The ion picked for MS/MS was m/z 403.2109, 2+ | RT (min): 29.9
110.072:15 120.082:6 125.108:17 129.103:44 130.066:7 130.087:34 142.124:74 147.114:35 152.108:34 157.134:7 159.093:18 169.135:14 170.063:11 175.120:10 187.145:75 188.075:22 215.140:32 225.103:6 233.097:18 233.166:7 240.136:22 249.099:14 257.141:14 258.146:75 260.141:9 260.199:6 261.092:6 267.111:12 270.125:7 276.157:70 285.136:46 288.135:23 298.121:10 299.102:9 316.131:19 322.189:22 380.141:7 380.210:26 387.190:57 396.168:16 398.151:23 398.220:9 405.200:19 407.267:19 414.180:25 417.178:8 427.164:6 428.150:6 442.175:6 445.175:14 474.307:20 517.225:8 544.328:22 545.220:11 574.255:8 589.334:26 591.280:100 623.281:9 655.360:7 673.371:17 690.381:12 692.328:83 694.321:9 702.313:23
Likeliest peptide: LTWEEK
Confidence in the match: high
Other candidates: none found
Modifications: none | Error: +6.8 ppm | Explained intensity: 52% | Bonds covered: 5 of 5 | Residues whose order the peaks leave open: none
Fragment assignments: 129.10 (y1-H2O) | 130.09 (y1-NH3) | 147.11 (y1) | 159.09 (W immonium) | 187.15 (a2) | 215.14 (b2) | 258.15 (y2-H2O) | 260.14 (int. TW-CO) | 270.13 (int. TW-H2O) | 276.16 (y2) | 288.14 (int. TW) | 298.12 (int. WE-H2O) | 316.13 (int. WE) | 387.19 (y3-H2O) | 405.20 (y3) | 417.18 (int. TWE) | 427.16 (int. WEE-H2O) | 445.18 (int. WEE) | 574.26 (y4-NH3) | 591.28 (y4) | 692.33 (y5)

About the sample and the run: Biological source: Homo sapiens. The enzyme used for digestion was trypsin. Precursor fragmentation: HCD.